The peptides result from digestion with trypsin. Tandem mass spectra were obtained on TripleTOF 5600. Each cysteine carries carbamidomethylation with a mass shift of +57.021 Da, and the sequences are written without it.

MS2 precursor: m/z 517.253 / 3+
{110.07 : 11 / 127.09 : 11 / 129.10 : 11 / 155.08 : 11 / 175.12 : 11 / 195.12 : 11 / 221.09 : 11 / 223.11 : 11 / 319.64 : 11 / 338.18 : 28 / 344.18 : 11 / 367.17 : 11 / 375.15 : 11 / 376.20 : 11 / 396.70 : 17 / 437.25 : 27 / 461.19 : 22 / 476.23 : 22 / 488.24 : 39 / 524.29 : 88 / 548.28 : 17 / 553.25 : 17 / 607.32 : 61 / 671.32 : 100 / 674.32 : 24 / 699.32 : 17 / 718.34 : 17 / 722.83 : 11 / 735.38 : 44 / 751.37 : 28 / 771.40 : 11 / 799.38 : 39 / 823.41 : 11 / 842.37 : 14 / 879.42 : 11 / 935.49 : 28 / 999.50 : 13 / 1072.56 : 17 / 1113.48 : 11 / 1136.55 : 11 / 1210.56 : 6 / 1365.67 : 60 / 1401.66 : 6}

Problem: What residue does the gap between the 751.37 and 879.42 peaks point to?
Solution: A difference of 128.05 is observed; it matches glutamine (Q), residue mass 128.06.

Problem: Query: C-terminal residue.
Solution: R (arginine).

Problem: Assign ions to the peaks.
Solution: 175.12 [y(1)] | 338.18 [y(2)] | 437.25 [y(3)] | 524.29 [y(4)] | 671.32 [y(5)] | 799.38 [y(6)] | 999.50 [y(8)] | 1136.55 [y(9)] | 1365.67 [y(11)] | 488.24 [y(12)^3] | 319.64 [b(6)^2] | 751.37 [b(7)] | 879.42 [b(8)] | 607.32 [y(5)-CH4SO] | 735.38 [y(6)-CH4SO] | 1072.56 [y(9)-CH4SO] | 674.32 [y(11)-H2O^2]

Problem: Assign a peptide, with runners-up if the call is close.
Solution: SPTQHSLQM(ox)SVYR (99%)